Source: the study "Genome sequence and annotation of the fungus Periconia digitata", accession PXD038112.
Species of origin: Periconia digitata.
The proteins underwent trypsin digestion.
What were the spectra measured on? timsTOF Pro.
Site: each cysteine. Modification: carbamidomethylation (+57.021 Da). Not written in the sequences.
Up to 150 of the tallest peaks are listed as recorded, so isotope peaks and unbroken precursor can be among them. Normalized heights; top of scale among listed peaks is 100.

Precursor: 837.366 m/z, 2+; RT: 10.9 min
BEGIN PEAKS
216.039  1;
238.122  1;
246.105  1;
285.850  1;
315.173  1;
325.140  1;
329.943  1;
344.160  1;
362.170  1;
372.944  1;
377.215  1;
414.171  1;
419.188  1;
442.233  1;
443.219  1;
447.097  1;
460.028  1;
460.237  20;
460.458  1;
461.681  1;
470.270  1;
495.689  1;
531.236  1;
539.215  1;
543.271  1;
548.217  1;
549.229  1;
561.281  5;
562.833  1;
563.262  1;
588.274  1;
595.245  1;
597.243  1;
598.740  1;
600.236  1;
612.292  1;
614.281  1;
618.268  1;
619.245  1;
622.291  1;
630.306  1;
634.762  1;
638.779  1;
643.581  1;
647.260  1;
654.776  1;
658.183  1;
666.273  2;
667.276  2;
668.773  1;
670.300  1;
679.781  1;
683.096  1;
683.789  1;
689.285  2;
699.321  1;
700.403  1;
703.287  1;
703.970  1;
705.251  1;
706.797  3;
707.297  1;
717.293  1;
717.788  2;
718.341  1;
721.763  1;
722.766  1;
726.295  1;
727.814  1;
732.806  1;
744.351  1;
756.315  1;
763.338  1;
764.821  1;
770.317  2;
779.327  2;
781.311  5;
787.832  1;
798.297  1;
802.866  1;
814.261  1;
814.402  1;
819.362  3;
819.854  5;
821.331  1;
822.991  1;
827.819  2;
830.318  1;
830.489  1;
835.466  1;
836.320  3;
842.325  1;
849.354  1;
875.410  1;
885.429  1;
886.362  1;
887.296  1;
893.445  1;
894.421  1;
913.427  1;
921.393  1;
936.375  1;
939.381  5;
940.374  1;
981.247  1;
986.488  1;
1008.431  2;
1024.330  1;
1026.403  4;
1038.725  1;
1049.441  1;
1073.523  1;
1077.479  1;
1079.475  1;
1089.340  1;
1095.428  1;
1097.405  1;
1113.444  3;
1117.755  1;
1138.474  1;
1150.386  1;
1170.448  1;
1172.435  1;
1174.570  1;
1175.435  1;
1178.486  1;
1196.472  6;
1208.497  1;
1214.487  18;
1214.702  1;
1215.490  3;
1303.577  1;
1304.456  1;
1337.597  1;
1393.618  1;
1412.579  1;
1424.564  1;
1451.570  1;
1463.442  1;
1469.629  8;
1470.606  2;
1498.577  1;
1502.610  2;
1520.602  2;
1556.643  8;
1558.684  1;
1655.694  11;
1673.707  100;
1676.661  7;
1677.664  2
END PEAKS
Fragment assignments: 460.24 (y5), 561.28 (y6 +T), 1008.43 (y11), 1079.48 (y12 +A), 595.25 (b5), 666.27 (b6 +A), 781.31 (b7 +D), 939.38 (b9 +GT), 1026.40 (b10 +S), 1113.44 (b11 +S), 1214.49 (b12 +T), 1412.58 (b14 +PT), 706.80 (b14^2), 1469.63 (b15 +G), 1556.64 (b16 +S), 442.23 (y5-H2O), 543.27 (y6-H2O), 630.31 (y7-H2O), 875.41 (y10-H2O), 461.68 (b9-NH3^2), 1095.43 (b11-H2O), 548.22 (b11-H2O^2), 1196.47 (b12-H2O), 598.74 (b12-H2O^2), 647.26 (b13-H2O^2), 1451.57 (b15-H2O), 726.30 (b15-H2O^2), 770.32 (b16-NH3^2), 246.11 (int GTS), 667.28 (b6+i), 707.30 (b14^2+i), 1215.49 (b12+i)
Possible identities:
* AEHQEADGTSSTPTGSV (confidence 99%)
Modifications: none
Calculated mass: 1672.7176 Da
Share of listed intensity explained: 34%
Backbone bonds with an ion: 10 of 16
Protein: fructose-2,6-bisphosphate 2-phosphatase (PDIGIT_LOCUS12717, A0A9W4UNR0)
Species: Periconia digitata
Order not fixed by the main ion series: A1-E5, G8-T9, P13-T14